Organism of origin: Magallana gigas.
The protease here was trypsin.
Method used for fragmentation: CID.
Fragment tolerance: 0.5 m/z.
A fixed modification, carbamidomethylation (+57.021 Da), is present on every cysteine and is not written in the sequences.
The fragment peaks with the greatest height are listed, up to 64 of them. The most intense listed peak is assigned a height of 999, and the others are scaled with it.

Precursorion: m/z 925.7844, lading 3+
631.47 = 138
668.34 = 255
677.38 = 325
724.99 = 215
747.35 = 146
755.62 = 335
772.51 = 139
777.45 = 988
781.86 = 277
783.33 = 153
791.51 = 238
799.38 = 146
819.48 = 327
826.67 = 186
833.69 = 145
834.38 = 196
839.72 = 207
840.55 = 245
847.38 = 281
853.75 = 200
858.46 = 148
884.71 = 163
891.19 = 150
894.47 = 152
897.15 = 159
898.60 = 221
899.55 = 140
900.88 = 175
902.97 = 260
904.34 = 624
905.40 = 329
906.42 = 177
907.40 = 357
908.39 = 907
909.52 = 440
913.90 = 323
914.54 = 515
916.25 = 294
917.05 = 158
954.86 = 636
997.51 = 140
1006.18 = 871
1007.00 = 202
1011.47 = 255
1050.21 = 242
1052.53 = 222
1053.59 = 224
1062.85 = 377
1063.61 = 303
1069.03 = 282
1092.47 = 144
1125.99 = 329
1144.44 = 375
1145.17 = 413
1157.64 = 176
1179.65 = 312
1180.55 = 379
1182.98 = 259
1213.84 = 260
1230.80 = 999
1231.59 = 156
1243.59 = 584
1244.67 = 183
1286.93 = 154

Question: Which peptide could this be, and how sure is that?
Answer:
1. WETAYNPLYKPATSTFNNPTFGQK	0.99

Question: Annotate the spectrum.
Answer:
  677.38 y6
  791.51 y7
  1052.53 y9
  755.62 y14^2
  819.48 y15^2
  900.88 y16^2
  1006.18 y18^2
  1062.85 y19^2
  1144.44 y20^2
  1180.55 y21^2
  1230.80 y22^2
  1050.21 b18^2
  747.35 b6-H2O

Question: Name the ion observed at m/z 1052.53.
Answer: The peak at m/z 1052.53 comes from y9, that is, the last 9 residues (FNNPTFGQK), charge 1+.

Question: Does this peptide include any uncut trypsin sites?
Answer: None were missed.

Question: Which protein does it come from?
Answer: Integrin beta (A0A8W8M8K1), residues 511 to 534.

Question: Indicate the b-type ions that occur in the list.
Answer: b18.